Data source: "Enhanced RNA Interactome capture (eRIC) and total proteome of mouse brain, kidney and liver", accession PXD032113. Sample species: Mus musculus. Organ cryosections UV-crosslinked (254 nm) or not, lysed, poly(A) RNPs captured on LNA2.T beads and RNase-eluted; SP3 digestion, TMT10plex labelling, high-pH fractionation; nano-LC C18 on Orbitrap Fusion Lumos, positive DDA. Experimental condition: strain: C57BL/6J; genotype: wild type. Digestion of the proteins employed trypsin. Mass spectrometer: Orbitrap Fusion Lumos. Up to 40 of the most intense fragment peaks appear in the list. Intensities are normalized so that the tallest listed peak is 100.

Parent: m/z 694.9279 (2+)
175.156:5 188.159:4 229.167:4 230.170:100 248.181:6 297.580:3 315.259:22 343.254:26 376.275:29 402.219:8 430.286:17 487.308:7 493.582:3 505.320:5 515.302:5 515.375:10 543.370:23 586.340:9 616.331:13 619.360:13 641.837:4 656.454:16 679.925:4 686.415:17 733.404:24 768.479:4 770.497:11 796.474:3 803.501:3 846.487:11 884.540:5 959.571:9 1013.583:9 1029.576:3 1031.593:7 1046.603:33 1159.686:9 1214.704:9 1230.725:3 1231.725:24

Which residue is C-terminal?
Lysine [K].

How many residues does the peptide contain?
It contains 8 residues.

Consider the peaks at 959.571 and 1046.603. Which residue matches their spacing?
Spacing 87.032 -> serine (S), residue mass 87.032.

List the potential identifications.
[+229.1629]-ISLLNNEK[+229.1629]
Confidence: secure, 99%

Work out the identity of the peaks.
230.170 -> tag ion | 315.259 -> a1 | 343.254 -> b1 | 376.275 -> y1 | 430.286 -> b2 | 487.308 -> y2-H2O | 505.320 -> y2 | 515.375 -> a3 | 543.370 -> b3 | 619.360 -> y3 | 656.454 -> b4 | 686.415 -> parent-NH3^2 | 733.404 -> y4 | 770.497 -> b5 | 846.487 -> y5 | 884.540 -> b6 | 959.571 -> y6 | 1013.583 -> b7 | 1029.576 -> y7-NH3 | 1046.603 -> y7